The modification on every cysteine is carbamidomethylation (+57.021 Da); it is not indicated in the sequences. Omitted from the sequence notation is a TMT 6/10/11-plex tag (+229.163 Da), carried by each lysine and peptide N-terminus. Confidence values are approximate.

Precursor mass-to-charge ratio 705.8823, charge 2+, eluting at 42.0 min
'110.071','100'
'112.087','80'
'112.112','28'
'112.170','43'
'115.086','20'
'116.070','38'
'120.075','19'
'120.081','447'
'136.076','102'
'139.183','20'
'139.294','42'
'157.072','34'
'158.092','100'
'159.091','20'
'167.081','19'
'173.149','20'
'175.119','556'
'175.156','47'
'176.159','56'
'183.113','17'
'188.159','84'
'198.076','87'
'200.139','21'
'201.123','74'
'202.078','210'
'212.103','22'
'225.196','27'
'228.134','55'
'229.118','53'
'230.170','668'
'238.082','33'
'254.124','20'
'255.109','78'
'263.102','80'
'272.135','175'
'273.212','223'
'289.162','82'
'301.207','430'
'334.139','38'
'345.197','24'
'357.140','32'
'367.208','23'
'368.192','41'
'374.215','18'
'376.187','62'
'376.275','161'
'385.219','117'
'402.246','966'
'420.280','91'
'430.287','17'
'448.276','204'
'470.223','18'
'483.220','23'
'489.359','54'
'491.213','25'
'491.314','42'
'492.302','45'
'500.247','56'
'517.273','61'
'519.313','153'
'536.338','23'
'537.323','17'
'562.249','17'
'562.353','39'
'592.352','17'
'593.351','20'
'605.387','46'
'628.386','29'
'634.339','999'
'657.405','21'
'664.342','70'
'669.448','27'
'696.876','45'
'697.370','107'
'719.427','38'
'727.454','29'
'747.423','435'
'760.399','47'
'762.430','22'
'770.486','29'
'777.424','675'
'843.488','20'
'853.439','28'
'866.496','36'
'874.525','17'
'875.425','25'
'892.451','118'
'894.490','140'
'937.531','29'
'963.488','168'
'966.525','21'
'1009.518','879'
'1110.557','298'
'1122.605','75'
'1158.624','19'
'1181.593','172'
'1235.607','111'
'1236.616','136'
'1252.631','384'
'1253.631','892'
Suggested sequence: AFADLFDLNR
Probability: 99%
Mods: only the fixed ones
Elemental formula: C62[13C]4H100N15[15N]O18
Monoisotopic mass: 1409.7506 Da
Matched intensity: 70%
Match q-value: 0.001
Residues whose order the peaks leave open: none
Peak annotations: b4 634.339, y3 402.246, b7 1009.518, y6 777.424, cleaved tag 230.170, y1 175.119, immonium F 120.081, b5 747.423, b1 301.207, y9 1110.557, a1 273.212, b2 448.276, y2-NH3 272.135, y8 963.488, b3 519.313, b6 894.490, y7 892.451, y3-NH3 385.219, p-NH3^2 697.370, y1-NH3 158.092, a2 420.280, y2 289.162, immonium R-NH3 112.087, FD internal 263.102, b8 1122.605, DL-CO internal 201.123, y5 664.342, DLF internal 376.187, y4 517.273, y4-NH3 500.247, LN internal 228.134, DL internal 229.118, y6-NH3 760.399, p-H2O^2 696.876, a3 491.314, a5 719.427, FAD internal 334.139, a6 866.496, DLFD internal 491.213, y7-NH3 875.425, LN-CO internal 200.139

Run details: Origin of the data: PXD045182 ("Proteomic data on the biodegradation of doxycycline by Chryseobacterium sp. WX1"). The sample was obtained from Chryseobacterium sp. P567. For digestion, trypsin was used. Data were collected with HCD fragmentation on Orbitrap Exploris 480.